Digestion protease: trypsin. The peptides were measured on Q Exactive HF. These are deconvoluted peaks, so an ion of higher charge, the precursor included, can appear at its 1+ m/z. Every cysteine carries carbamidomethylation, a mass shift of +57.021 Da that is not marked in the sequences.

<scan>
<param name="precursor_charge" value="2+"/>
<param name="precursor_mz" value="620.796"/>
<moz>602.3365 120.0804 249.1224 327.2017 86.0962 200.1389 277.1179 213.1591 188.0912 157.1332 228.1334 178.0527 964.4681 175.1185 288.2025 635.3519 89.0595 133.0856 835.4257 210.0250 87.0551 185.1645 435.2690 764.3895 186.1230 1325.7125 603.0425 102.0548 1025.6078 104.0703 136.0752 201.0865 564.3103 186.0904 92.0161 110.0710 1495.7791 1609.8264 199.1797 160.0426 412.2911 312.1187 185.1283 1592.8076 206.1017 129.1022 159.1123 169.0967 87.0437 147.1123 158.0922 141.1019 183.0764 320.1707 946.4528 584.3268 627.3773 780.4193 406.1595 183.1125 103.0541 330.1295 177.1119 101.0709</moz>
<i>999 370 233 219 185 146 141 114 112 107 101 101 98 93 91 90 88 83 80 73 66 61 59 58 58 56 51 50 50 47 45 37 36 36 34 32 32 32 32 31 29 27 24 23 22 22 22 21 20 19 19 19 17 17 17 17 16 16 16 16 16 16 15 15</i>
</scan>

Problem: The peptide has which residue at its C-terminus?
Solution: That is arginine (R).

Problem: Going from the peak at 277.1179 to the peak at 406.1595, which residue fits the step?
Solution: Delta = 129.0416; match: glutamate (E) (residue mass 129.0426).

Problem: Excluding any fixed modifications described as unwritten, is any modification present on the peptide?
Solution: Modifications to report: none.

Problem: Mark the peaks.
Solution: y1 +R at 175.1185 | y2 +I at 288.2025 | y3 +F at 435.2690 | y4 +E at 564.3103 | y5 +A at 635.3519 | y6 +E at 764.3895 | y7 +A at 835.4257 | y8 +E at 964.4681 | b2 +FE at 277.1179 | b3 +E at 406.1595 | y1-17 at 158.0922 | y8-18 at 946.4528 | a2 at 249.1224 | int. EEA-18 at 312.1187 | int. EEA at 330.1295 | imm. L/I at 86.0962 | imm. E at 102.0548 | imm. F at 120.0804

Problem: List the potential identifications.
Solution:
- FEEAEAEFIR, confident